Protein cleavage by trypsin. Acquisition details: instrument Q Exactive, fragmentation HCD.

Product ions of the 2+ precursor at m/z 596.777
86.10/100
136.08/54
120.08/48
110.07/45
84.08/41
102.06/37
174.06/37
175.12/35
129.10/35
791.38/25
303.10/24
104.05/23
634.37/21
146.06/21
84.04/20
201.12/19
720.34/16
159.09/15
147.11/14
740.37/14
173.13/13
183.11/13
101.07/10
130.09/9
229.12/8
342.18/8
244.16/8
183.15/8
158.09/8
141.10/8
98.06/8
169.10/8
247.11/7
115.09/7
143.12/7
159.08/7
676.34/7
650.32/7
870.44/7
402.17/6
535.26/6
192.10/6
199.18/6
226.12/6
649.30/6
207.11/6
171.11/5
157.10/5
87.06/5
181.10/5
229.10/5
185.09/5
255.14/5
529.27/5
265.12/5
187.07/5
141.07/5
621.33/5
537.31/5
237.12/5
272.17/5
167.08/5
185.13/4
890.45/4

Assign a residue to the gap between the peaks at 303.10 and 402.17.
The interval measures 99.07 and matches valine (V), residue mass 99.07.

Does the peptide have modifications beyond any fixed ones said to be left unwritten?
Yes, as follows: acetylation on the N-terminus and carbamidomethylation on C7.

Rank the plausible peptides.
1. [+42.0106]-MEVAANC[+57.0215]SLR | almost certain

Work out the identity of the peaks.
- 175.12: y1
- 535.26: y4
- 649.30: y5
- 720.34: y6
- 791.38: y7
- 890.45: y8
- 174.06: b1
- 303.10: b2
- 402.17: b3
- 158.09: y1-17
- 146.06: a1
- 84.04: immonium E-18
- 86.10: immonium L/I
- 87.06: immonium N
- 102.06: immonium E
- 104.05: immonium M

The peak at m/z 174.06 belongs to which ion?
m/z 174.06, ion b1, the first residue (M), charge 1+.

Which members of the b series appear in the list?
b1, b2 and b3.